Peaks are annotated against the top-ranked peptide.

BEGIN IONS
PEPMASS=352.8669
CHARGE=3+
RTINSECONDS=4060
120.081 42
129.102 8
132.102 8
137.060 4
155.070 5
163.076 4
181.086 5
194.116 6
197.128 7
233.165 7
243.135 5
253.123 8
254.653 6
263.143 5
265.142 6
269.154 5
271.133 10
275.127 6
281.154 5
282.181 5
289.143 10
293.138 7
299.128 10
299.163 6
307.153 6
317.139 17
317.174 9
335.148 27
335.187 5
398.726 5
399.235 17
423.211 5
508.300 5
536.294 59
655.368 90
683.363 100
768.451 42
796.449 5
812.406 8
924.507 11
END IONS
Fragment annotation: 132.10 -> y1 +I, 243.14 -> b2 +IE, 399.24 -> b3 +R, 536.29 -> b4 +H, 683.36 -> b5 +F, 796.45 -> b6 +I, 398.73 -> b6(2+), 508.30 -> a4, 655.37 -> a5, 768.45 -> a6, 423.21 -> internal-ERH, 120.08 -> Imm-F
What it could be:
* IERHFIEI: firm
Modifications: none
Calculated monoisotopic mass: 1055.5764 Da
Explained intensity: 64%
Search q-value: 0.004
Protein match: N-alpha-acetyltransferase 15, NatA auxiliary subunit (NAA15, Q9BXJ9)
Taxon: Homo sapiens

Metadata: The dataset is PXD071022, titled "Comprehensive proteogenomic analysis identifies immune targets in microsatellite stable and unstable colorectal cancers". Sample species: Homo sapiens. Sample conditions: material: primary tumor tissue (large intestine); clinical group: mucinous adenocarcinoma; extract: HLA class I peptides (W6/32 immunoprecipitation). No digest: the peptides were measured without adding a protease. Instrument = Orbitrap Ascend.